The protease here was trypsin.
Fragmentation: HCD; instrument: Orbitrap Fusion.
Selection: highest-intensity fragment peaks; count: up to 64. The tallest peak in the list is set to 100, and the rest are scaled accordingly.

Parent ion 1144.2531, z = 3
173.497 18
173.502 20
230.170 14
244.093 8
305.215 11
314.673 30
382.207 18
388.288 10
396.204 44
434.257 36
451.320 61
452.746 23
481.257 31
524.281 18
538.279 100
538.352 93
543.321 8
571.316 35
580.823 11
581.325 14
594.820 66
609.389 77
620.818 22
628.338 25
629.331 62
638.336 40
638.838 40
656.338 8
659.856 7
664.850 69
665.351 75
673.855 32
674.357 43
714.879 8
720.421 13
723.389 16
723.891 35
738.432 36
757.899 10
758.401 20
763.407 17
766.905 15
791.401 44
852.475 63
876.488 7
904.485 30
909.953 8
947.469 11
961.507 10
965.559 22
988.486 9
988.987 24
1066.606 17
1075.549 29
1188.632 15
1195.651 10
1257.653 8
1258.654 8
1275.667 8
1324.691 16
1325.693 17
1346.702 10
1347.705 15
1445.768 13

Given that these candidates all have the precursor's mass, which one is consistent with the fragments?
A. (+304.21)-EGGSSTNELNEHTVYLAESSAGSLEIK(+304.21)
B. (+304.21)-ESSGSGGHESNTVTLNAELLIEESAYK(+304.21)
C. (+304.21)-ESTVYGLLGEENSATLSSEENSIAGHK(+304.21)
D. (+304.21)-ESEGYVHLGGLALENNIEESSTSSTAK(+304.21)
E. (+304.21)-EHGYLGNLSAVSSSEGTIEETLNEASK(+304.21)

E; (+304.21)-EHGYLGNLSAVSSSEGTIEETLNEASK(+304.21). Matched b and y fragment ions: 2 for A, 3 for B, 2 for C, 4 for D and 30 for E.

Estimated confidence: near certain
What each peak is: internal NE 244.093; intact tag 305.215; b3++ 314.673; b4++ 396.204; b1 434.257; y1 451.320; b5++ 452.746; b6++ 481.257; b7++ 538.279; y2 538.352; a2 543.321; b2 571.316; b8++ 594.820; y3 609.389; b3 628.338; b9-H2O++ 629.331; b9++ 638.336; b9++ M+1 638.838; b10-H2O++ 664.850; b10-H2O++ M+1 665.351; b10++ 673.855; b10++ M+1 674.357; b11-NH3++ 714.879; y4-H2O 720.421; b11++ 723.389; y4 738.432; b12-H2O++ 757.899; a4 763.407; b12++ 766.905; b4 791.401; y5 852.475; a5 876.488; b5 904.485; b15-NH3++ 909.953; b6 961.507; y6 965.559; b17-H2O++ 988.486; b17-NH3++ 988.987; y7 1066.606; b7 1075.549; b8 1188.632; y8 1195.651; b9-H2O 1257.653; b9-H2O M+1 1258.654; b9 1275.667; y9 1324.691; y9 M+1 1325.693; b10 1346.702; b10 M+1 1347.705; b11 1445.768